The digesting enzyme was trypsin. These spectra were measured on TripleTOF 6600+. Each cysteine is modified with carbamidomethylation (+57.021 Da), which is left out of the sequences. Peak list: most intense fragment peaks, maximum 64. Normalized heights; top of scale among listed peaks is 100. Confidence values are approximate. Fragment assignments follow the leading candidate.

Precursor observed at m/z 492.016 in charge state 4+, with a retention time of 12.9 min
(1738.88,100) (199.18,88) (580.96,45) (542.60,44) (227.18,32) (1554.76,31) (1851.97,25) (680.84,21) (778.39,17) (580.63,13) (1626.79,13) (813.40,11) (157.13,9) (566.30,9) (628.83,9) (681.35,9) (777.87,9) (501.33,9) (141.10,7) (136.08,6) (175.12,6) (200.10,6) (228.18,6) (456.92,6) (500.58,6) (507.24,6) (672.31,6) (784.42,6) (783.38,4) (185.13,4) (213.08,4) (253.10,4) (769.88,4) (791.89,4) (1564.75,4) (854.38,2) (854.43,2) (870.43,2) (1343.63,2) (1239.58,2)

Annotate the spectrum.
175.12 = y1; 501.33 = y4; 566.30 = y9^2; 680.84 = y11^2; 1554.76 = y13; 813.40 = y14^2; 542.60 = y14^3; 1738.88 = y15; 1851.97 = y16; 227.18 = b2; 199.18 = a2

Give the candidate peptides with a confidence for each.
LILAGHDNSKNWDAVRR, probability 99%

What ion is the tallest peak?
You are looking at y15 at m/z 1738.88, which corresponds to the last 15 residues (LAGHDNSKNWDAVRR), charge 1+.

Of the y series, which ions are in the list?
y1, y4, y9, y11, y13, y14, y15 and y16.